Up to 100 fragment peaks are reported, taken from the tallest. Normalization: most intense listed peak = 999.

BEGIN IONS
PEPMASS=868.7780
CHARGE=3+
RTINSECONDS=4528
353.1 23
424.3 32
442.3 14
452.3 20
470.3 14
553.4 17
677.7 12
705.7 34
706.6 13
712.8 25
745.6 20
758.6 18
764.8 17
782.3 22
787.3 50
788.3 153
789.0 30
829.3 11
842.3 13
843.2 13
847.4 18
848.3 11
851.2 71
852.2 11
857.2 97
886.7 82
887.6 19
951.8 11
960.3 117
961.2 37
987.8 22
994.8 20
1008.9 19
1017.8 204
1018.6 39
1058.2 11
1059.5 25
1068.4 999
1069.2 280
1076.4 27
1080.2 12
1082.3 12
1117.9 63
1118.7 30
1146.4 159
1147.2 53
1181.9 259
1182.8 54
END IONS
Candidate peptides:
  EIAGVTDFAQYGLDHPSLTIEVTK [0.99]
Modified residues: none; Elemental formula: C117H182N28O39; Explained intensity: 67%; Backbone bonds with an ion: 10 of 23; Organism: Butyrivibrio fibrisolvens; Measured neutral mass: 2603.312 Da; Order not fixed by the main ion series: E1-I2, Q10-Y11, G12-H15, P16-K24
Interpreted peaks:
| m/z | ion |
|---|---|
| 353.1 | b(4)-H2O |
| 452.3 | b(5)-H2O |
| 705.7 | y(13)^2 |
| 745.6 | y(20)^3 |
| 788.3 | y(22)^3 |
| 851.2 | y(15)^2 |
| 886.7 | y(16)^2 |
| 960.3 | y(17)^2 |
| 987.8 | y(9) |
| 1017.8 | y(18)^2 |
| 1068.4 | y(19)^2 |
| 1117.9 | y(20)^2 |
| 1146.4 | y(21)^2 |
| 1181.9 | y(22)^2 |

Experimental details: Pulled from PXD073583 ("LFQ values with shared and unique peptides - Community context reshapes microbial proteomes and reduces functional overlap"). Sample conditions: medium: YCFA medium. Proteins were proteolysed with trypsin. MS/MS fragmentation: CID. Fragment tolerance: 0.5 m/z.